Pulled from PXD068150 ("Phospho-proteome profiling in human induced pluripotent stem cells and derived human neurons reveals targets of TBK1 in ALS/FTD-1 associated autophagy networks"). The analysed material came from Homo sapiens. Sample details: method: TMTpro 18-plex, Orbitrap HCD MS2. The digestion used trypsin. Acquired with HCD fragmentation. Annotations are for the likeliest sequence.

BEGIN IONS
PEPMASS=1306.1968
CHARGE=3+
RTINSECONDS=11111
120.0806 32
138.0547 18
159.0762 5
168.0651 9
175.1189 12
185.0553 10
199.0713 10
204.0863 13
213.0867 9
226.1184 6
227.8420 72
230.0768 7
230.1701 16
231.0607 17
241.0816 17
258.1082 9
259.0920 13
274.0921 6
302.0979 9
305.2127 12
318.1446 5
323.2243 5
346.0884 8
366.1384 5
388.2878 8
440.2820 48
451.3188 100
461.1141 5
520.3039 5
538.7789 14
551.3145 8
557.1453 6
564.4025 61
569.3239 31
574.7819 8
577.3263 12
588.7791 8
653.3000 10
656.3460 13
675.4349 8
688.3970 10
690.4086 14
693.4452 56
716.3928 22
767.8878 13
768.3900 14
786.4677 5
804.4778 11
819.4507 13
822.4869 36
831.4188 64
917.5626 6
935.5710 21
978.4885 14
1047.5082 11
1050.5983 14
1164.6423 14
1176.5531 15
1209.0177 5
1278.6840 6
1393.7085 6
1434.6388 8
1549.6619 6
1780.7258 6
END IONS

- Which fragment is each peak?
  m/z 451.32: y(1)
m/z 564.40: y(2)
m/z 693.45: y(3)
m/z 822.49: y(4)
m/z 935.57: y(5)
m/z 1050.60: y(6)
m/z 1164.64: y(7)
m/z 1278.68: y(8)
m/z 1393.71: y(9)
m/z 569.32: b(2)
m/z 716.39: b(3)
m/z 831.42: b(4)
m/z 978.49: b(5)
m/z 675.43: y(3)-H2O
m/z 804.48: y(4)-H2O
m/z 917.56: y(5)-H2O
m/z 551.31: b(2)-H2O
m/z 1047.51: b(6)-H3PO4
m/z 1176.55: b(7)-H3PO4
m/z 1434.64: b(9)-H3PO4
m/z 1549.66: b(10)-H3PO4
m/z 440.28: a(1)
m/z 688.40: a(3)
m/z 230.08: int(DN)
m/z 231.06: int(DD)
m/z 241.08: int(EE-H2O)
m/z 259.09: int(EE)
m/z 302.10: int(DDA)
m/z 346.09: int(DDD)
m/z 461.11: int(DDDD)
m/z 120.08: immonium F
m/z 305.21: whole tag

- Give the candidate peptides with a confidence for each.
  [TMTpro]-YTFDFS[Phospho]EEEDDDADDDDDDNNDLEELK[TMTpro]
Est. probability: 0.99

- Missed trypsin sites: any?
  Count: 0.

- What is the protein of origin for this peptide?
  DNA topoisomerase 2-beta (TOP2B, Q02880), residues 1370 to 1396.

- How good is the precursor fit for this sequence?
  Calculation gives m/z 1306.1961, hence an error of +0.5 ppm.

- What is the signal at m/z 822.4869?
  That peak, m/z 822.4869, is y(4): the last 4 residues (EELK), charge 1+.